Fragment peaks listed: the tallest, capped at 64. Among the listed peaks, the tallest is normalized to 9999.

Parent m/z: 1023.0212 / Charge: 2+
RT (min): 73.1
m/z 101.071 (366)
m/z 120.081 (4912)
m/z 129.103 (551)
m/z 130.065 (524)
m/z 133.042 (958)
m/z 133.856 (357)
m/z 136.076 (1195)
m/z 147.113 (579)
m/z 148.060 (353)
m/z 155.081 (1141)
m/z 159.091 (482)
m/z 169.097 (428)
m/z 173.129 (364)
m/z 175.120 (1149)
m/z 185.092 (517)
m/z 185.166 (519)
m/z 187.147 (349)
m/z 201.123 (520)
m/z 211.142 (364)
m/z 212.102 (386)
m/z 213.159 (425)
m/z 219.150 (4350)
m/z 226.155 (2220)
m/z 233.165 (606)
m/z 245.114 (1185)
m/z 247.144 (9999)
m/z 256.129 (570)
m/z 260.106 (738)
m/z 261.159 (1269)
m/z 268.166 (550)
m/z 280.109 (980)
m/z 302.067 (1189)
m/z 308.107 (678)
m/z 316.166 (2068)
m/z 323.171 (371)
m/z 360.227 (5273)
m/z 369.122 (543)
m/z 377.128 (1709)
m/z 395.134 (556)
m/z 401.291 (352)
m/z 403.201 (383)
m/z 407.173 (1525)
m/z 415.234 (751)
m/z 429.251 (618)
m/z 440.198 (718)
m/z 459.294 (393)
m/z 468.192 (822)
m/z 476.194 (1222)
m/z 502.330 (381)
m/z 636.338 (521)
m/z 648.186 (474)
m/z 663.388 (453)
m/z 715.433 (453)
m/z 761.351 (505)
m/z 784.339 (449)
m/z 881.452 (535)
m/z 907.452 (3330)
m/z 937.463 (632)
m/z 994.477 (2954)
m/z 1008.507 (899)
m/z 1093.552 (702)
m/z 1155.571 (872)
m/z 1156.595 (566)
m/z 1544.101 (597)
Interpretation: VFLVC(cam)FSVVSPSSFENVK
Posterior probability: 0.75
Observed mass: 2044.028 Da
Peaks accounted for: 147.113 y1, 636.338 y5, 907.452 y8, 994.477 y9, 1093.552 y10, 247.144 b2, 360.227 b3, 459.294 b4, 129.103 y1-H2O, 219.150 a2, 185.092 internal-SP, 185.166 internal-LV-CO, 213.159 internal-LV, 233.165 internal-FL-CO, 260.106 internal-VC(cam), 261.159 internal-FL, 280.109 internal-C(cam)F-CO, 308.107 internal-C(cam)F, 407.173 internal-VC(cam)F, 120.081 imm. F, 133.042 imm. C(cam)

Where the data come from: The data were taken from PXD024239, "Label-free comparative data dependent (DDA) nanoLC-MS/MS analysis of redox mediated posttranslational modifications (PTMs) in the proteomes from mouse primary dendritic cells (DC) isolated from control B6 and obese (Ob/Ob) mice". Species: Mus musculus. Splenic dendritic cells (Flt3-L expanded) lysed; reduced (TCEP), alkylated (iodoacetamide), digested with Lys-C, trypsin and Glu-C; C18 desalted. Easy nLC 1000, 120 min gradient, Q Exactive HF positive DDA top15 HCD; technical duplicates. The protein sample was treated with trypsin for digestion. Acquisition instrument: Q Exactive HF.